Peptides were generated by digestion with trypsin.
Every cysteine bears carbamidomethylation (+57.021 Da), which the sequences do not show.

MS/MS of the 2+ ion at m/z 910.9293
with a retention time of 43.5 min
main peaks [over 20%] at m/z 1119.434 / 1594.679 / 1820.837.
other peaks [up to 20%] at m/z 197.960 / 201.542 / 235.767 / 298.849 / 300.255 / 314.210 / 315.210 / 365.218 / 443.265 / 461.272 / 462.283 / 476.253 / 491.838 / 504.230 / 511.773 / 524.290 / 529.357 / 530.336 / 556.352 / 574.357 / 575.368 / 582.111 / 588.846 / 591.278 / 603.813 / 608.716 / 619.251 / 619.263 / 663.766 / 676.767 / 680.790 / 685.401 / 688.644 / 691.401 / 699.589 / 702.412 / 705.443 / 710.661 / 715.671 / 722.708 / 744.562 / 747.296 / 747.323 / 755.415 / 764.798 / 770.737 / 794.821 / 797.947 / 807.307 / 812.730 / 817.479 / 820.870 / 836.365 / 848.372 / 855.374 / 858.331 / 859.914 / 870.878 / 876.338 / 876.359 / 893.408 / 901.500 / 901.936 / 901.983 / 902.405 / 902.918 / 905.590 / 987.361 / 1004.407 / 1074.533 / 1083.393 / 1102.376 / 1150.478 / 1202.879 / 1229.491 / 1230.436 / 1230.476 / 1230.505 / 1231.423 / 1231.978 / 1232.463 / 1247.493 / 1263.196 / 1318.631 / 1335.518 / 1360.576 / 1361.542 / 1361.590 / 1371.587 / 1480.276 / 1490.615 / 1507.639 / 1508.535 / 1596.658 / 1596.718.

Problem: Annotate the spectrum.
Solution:
m/z 747.296: y5
m/z 876.338: y6 +E
m/z 1004.407: y7 +Q
m/z 1119.434: y8 +D
m/z 1247.493: y9 +Q
m/z 1360.576: y10 +I
m/z 680.790: y10(2+)
m/z 1507.639: y11 +F
m/z 1594.679: y12 +S
m/z 314.210: b3 +ILS
m/z 461.272: b4 +F
m/z 574.357: b5 +I
m/z 702.412: b6 +Q
m/z 1074.533: b9 +DQE
m/z 1318.631: b11 +ED
m/z 858.331: y6-18
m/z 987.361: y7-17
m/z 1102.376: y8-17
m/z 1229.491: y9-18
m/z 1230.476: y9-17
m/z 1490.615: y11-17
m/z 443.265: b4-18
m/z 556.352: b5-18
m/z 685.401: b6-17
m/z 902.405: p-17(2+)
m/z 1820.837: p
m/z 476.253: int(SFIQ)
m/z 1361.590: y10+i

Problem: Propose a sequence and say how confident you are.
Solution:
1. ILSFIQDQEEDY(+79.97)LK - very high, 99%

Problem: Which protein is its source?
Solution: Condensin-2 complex subunit G2 (NCAPG2, Q86XI2), residues 858 to 871.

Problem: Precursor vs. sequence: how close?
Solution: Theory gives m/z 910.9213; the error is then +8.7 ppm.

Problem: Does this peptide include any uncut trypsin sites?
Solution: None were missed.